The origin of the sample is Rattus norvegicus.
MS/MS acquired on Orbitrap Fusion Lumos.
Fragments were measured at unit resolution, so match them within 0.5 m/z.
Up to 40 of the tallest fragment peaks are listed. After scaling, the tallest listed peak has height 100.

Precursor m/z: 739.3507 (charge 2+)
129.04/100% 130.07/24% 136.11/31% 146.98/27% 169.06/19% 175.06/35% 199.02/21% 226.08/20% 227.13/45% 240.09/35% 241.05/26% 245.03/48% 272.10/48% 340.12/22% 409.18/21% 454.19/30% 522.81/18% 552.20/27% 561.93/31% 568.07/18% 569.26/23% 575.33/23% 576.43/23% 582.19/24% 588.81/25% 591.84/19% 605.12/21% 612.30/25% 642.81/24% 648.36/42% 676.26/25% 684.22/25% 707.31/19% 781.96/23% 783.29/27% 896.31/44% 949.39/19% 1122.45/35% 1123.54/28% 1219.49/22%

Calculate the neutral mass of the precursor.
A neutral mass of 1476.687 Da follows from (m/z − 1.00728) × 2.

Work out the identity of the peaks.
| m/z | ion |
|---|---|
| 175.06 | y1 +R |
| 272.10 | y2 +P |
| 552.20 | y4 +LS(+79.97) |
| 454.19 | y4-H3PO4 |
| 684.22 | y6-H3PO4 |
| 783.29 | y7-H3PO4 |
| 896.31 | y8-H3PO4 |
| 1122.45 | y10-H3PO4 |
| 561.93 | y10-H3PO4++ |
| 240.09 | b2-H2O |
| 569.26 | y5-H3PO4 or a5 |

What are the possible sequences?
{"EKPELVDDLS(+79.97)PR": "firm, 99%"}

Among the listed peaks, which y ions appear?
y1, y2 and y4.

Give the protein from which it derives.
Protein piccolo (Pclo, Q9JKS6), residues 1442 to 1453.